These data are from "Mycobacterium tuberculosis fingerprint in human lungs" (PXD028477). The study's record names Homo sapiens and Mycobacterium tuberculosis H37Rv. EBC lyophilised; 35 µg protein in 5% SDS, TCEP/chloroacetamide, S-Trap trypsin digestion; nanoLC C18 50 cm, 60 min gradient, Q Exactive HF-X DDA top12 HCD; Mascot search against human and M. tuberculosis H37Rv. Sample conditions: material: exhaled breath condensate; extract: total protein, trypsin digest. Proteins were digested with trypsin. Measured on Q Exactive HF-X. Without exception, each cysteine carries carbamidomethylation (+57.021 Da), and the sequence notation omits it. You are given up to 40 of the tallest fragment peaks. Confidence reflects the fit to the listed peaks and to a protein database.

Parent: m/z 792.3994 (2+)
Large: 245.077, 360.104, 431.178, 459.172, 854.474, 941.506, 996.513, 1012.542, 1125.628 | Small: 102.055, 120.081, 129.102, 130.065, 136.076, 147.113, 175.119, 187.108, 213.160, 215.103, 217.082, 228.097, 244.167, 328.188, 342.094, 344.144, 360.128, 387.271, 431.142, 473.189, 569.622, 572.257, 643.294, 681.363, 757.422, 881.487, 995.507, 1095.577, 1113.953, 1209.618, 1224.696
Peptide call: DEDVLASPGPTDVLR [0.99]
Chemical formula: C67H110N18O26 | Theoretical neutral mass: 1582.7839 Da | Precursor error: +0.2 ppm | Share of listed intensity explained: 81% | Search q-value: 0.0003 | Source protein: Conserved protein (Rv3237c, O05882) | Order not shown by the fragments: D1-E2, G9-D12, V13-L14
Peak labels:
102.06: Imm-E
175.12: y1
187.11: int. DV-CO
213.16: int. VL
215.10: int. DV
217.08: a2
245.08: b2
328.19: int. DVL
342.09: b3-H2O
344.14: int. EDV
360.10: b3
387.27: y3
431.18: a4
459.17: b4
572.26: b5
643.29: b6
757.42: y7
854.47: y8
941.51: y9
1012.54: y10
1125.63: y11
1224.70: y12